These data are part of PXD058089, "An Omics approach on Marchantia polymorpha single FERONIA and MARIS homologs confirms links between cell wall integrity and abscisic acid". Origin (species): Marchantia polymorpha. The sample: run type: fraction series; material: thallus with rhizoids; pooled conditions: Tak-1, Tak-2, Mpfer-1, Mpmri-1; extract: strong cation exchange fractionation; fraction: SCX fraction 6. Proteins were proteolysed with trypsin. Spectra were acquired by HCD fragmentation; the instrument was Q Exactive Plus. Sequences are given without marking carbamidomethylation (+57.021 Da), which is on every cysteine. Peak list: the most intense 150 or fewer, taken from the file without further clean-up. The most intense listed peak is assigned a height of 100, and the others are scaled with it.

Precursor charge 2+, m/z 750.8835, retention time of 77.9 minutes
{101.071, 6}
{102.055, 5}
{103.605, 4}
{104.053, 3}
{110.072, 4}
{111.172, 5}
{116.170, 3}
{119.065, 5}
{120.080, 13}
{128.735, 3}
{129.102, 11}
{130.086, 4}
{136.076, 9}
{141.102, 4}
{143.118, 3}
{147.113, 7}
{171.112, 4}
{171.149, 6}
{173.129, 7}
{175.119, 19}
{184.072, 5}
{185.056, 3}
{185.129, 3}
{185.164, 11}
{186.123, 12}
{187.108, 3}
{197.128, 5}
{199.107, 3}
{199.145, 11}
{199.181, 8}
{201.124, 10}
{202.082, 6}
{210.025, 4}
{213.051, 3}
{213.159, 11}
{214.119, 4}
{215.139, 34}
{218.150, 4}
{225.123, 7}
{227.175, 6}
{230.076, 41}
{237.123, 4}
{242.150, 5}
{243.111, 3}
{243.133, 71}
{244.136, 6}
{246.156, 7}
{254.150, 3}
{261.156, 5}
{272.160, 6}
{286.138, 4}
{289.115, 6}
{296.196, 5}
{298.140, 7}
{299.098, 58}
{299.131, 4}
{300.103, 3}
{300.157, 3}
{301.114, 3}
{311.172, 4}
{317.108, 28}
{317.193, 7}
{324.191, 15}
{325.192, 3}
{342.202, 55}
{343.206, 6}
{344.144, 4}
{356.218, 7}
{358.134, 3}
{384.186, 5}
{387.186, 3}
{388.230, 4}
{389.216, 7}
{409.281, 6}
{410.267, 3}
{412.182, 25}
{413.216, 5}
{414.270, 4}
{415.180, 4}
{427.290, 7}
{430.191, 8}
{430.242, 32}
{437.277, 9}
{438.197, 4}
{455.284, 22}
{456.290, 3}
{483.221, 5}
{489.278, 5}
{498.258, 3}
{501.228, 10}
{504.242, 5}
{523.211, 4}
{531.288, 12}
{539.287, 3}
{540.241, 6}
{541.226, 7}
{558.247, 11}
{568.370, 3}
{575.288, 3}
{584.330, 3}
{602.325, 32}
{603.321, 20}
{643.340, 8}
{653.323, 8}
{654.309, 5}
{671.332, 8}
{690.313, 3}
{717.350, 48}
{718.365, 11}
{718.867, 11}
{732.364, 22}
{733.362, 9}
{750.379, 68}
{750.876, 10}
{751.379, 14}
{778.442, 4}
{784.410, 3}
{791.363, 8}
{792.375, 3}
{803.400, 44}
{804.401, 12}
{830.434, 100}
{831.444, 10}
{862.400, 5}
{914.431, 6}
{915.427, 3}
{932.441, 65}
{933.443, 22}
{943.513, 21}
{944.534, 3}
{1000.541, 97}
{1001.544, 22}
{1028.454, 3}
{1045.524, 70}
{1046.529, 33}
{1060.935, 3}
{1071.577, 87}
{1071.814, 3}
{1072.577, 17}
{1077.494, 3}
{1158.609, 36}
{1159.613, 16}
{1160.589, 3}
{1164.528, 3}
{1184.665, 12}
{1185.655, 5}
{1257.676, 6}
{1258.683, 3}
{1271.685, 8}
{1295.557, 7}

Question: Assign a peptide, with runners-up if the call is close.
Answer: NDSLAGIIDATPASR
ID confidence: almost certain

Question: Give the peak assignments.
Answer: 143.118 int GI-CO, 171.112 int GI, 173.129 int SL-CO, 175.119 y1+, 185.129 int LA, 199.107 int TP, 199.181 int II-CO, 201.124 int SL, 202.082 a2+, 213.051 b2-NH3+, 227.175 int II, 230.076 b2+, 242.150 int LAG, 254.150 int SLA-H2O, 272.160 int SLA, 289.115 a3+, 299.098 b3-H2O+, 300.103 b3-H2O+ M+1, 300.157 int IDA, 317.108 b3+, 342.202 int IID, 343.206 int IID M+1, 387.186 int DSLA, 412.182 b4-H2O+, 413.216 y4-NH3+, 430.191 b4+, 430.242 y4+, 483.221 b5-H2O+, 501.228 b5+, 531.288 y5+, 540.241 b6-H2O+, 541.226 b6-NH3+, 558.247 b6+, 602.325 y6+, 643.340 a7+, 653.323 b7-H2O+, 654.309 b7-NH3+, 671.332 b7+, 717.350 y7+, 784.410 b8+, 830.434 y8+, 831.444 y8+ M+1, 943.513 y9+, 1000.541 y10+, 1001.544 y10+ M+1, 1071.577 y11+, 1072.577 y11+ M+1, 1184.665 y12+, 1271.685 y13+

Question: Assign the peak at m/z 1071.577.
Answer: m/z 1071.577, ion y11+, the last 11 residues (AGIIDATPASR), charge 1+.

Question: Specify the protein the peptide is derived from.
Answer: Uncharacterized protein (Mp_6g14820, A0AAF6BS44), residues 147 to 161 (other genes whose proteins hold it: 1).